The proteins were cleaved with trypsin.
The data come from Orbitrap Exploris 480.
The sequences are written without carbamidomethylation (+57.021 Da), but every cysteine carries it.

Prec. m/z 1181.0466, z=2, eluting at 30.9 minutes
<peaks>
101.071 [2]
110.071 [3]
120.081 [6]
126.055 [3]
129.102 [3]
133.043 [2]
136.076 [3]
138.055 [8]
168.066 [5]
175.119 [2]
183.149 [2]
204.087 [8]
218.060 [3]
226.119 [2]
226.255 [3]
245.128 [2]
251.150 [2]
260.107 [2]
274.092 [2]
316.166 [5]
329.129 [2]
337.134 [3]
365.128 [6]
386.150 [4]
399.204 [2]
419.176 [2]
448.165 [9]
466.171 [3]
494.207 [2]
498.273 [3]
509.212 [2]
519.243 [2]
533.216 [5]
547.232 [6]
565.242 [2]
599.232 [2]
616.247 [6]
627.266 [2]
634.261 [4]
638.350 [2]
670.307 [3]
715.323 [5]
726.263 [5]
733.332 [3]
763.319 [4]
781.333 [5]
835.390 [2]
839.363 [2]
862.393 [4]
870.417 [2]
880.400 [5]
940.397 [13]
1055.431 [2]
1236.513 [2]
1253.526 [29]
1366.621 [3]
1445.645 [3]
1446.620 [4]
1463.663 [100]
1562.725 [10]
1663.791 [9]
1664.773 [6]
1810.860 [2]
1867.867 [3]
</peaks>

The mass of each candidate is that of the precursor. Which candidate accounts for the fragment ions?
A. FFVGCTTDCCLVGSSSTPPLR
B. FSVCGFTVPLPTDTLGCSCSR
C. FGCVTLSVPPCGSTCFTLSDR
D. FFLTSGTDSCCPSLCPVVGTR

Final answer: B, FSVCGFTVPLPTDTLGCSCSR. Compare the matched b and y ions: 1 for A, 15 for B, 4 for C and 1 for D.

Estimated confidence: 0.90
Annotation: 120.081 is immonium F; 133.043 is immonium C(cam); 175.119 is y1; 218.060 is CG internal; 245.128 is y2-NH3; 260.107 is VC internal; 316.166 is b3-H2O; 365.128 is CGF internal; 494.207 is b4; 509.212 is y4; 533.216 is b5-H2O; 627.266 is y11++; 726.263 is y6; 781.333 is b7-H2O; 839.363 is y7; 880.400 is b8-H2O; 940.397 is y8; 1055.431 is y9; 1236.513 is y11-NH3; 1253.526 is y11; 1366.621 is y12; 1445.645 is y13-H2O; 1446.620 is y13-NH3; 1463.663 is y13; 1562.725 is y14; 1663.791 is y15; 1810.860 is y16; 1867.867 is y17